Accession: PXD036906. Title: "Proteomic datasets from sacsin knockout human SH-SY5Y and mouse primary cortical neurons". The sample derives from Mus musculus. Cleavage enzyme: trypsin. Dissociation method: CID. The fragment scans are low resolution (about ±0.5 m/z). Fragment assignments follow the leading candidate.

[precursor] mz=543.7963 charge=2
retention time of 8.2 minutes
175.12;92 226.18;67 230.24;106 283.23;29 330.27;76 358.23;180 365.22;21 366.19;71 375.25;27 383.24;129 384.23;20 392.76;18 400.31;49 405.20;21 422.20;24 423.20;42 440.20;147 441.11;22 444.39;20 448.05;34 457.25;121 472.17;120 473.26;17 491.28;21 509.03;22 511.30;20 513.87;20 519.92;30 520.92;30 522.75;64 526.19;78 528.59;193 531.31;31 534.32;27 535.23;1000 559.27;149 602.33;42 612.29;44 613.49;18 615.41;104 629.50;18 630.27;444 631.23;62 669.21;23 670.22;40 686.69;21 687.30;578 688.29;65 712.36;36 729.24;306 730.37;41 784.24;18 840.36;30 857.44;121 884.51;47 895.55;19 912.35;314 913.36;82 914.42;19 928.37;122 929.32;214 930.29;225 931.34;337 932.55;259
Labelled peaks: 175.12 y1 +R, 400.31 y3 +PQ, 457.25 y4 +G, 615.41 y6 +SA, 729.24 y7 +N, 365.22 y7^2, 358.23 b1 +(+229.16)-Q, 472.17 b2 +N, 559.27 b3 +S, 630.27 b4 +A, 687.30 b5 +G, 912.35 b7 +PQ, 383.24 y3-NH3, 440.20 y4-NH3, 712.36 y7-NH3, 612.29 b4-H2O, 670.22 b5-NH3, 330.27 a1, 531.31 a3, 602.33 a4, 884.51 a7, 535.23 prec-H2O^2, 384.23 y3-NH3+i, 441.11 y4-NH3+i, 473.26 b2+i, 631.23 b4+i, 688.29 b5+i, 730.37 y7+i, 913.36 b7+i
Proposed peptide: (+229.16)-QNSAGPQR (confidence 99%)
PTMs: a TMT 6/10/11-plex tag on the N-terminus
Formula: C41[13C]4H76N15[15N]O15
Calculated mass: 1085.5781 Da
Mass error: -0.0 ppm
Share of listed intensity explained: 65%
Bond coverage: 6 of 7
Neutral mass: 1085.578 Da